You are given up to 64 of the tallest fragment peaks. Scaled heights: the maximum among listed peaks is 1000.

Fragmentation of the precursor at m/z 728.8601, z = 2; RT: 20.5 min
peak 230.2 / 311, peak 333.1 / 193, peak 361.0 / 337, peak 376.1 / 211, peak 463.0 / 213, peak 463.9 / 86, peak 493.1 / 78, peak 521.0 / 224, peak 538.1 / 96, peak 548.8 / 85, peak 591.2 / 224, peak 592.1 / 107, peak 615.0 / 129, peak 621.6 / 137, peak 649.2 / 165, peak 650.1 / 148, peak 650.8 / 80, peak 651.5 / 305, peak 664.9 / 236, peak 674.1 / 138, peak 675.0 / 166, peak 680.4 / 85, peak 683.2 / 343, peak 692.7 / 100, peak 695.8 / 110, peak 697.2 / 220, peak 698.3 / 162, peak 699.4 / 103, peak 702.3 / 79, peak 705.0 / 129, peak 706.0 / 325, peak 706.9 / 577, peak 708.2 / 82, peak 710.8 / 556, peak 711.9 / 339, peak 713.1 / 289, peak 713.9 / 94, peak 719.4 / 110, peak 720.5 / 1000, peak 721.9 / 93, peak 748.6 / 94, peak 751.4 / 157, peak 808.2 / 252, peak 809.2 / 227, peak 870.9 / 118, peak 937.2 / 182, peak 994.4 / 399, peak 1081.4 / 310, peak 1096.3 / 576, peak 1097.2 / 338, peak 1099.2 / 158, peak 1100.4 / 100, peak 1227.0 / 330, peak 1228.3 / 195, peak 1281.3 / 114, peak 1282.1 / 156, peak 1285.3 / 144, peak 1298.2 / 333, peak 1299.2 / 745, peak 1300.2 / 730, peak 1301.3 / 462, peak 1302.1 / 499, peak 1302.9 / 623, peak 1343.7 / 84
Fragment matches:
- 333.1: a1
- 361.0: b1
- 376.1: y1
- 463.0: y2
- 463.9: y2 isotope
- 493.1: a2
- 521.0: b2
- 548.8: y7++
- 591.2: y3
- 592.1: y3 isotope
- 649.2: b3
- 706.0: b4
- 720.5: precursor-NH3++
- 751.4: y4
- 808.2: y5
- 994.4: b6
- 1081.4: b7
- 1096.3: y7
- 1097.2: y7 isotope
Sequences that fit: {"[+229.1629]-MC[+57.0215]QGC[+57.0215]QSK[+229.1629]": "very strong"}
Error: +1.3 ppm | Share of listed intensity explained: 33% | Bond coverage: 7 of 7 | Order taken from the database: none

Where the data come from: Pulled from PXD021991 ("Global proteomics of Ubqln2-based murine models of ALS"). The study's record names Homo sapiens and Mus musculus. Sample details: material: hippocampus; tmt channels: Ubqln2 knockout and wild type littermates mixed; method: TMT10-plex SPS-MS3, Orbitrap Fusion; fraction: 8. For digestion, trypsin was used. Fragmentation method: CID. The fragment scans are low resolution (about ±0.5 m/z).